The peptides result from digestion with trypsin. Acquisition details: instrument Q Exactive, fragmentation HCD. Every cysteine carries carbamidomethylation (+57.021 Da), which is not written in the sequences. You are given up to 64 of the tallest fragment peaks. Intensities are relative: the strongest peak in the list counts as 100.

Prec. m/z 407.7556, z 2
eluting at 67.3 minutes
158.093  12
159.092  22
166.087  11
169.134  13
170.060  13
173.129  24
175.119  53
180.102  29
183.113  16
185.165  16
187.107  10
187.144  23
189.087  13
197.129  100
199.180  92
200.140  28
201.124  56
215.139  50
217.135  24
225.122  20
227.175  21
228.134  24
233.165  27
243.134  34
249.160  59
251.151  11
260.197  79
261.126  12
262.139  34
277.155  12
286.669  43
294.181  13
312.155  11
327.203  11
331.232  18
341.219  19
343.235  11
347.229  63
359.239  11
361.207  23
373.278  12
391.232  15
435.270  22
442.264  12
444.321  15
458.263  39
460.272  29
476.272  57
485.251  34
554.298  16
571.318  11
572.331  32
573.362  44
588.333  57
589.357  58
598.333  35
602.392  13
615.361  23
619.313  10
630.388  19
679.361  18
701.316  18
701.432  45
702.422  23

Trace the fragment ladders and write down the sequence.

A neutral mass of 813.497 Da follows from the precursor at m/z 407.7556 with charge 2+.

y series (read from the C-terminus; start 19.018, water plus a proton):
y2 262.139: +243.121 = a gap (could be D + K, or R + S, in either order)
y3 361.207: +99.068 = V
y5 588.333: +227.126 = a gap (could be A + R, or L/I + N, or Q + V, in either order)
MH+ - last y ion: 226.17 = a mass that would fit L/I + L/I

b ladder (N-terminus first), start = proton (1.007):
b2 227.175: +226.168 = a mass that would fit L/I + L/I
b3 341.219: +114.044 = N

b 341.219 plus y 361.207 differs from the neutral mass plus two protons by 113.09 = L/I

That gives [gap 226.168]NLV[gap 243.121]; these steps do not settle the rest. Each L may be isoleucine.

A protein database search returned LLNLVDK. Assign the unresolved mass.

226.168: LL, 226.168 by calculation
243.121: DK, 243.122 by calculation
Total: 813.496 Da calculated, 813.497 Da from the precursor.

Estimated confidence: 95%
Annotation: 199.180 a2, 227.175 b2, 262.139 y2, 341.219 b3, 361.207 y3, 588.333 y5